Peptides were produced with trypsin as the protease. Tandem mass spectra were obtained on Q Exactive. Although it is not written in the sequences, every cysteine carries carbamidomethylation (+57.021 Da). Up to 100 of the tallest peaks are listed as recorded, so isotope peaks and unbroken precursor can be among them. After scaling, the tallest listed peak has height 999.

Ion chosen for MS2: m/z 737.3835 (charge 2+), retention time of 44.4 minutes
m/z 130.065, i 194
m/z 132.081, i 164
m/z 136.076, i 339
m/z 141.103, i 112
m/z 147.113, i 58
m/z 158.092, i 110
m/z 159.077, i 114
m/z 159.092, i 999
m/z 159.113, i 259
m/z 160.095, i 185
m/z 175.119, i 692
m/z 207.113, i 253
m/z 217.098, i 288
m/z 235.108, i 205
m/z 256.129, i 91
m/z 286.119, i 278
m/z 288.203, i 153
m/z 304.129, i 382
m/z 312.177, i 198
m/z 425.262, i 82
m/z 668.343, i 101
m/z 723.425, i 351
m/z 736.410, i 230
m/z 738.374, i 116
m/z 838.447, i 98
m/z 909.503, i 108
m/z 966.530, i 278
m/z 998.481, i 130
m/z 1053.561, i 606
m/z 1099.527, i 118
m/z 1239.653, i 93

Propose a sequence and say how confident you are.
FSSVSGWGQLLHR (99%)

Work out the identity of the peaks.
y1 +R = 175.119, y2 +H = 312.177, y3 +L = 425.262, y6 +GQL = 723.425, y7 +W = 909.503, y8 +G = 966.530, y9 +S = 1053.561, y11 +SV = 1239.653, b2 +FS = 235.108, y1-NH3 = 158.092, b2-H2O = 217.098, b3-H2O = 304.129, a2 = 207.113, immonium W = 159.092, immonium W isotope = 160.095

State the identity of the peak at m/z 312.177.
m/z 312.177 corresponds to y2, i.e. the last 2 residues (HR), charge 1+.

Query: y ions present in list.
y1, y2, y3, y6, y7, y8, y9 and y11.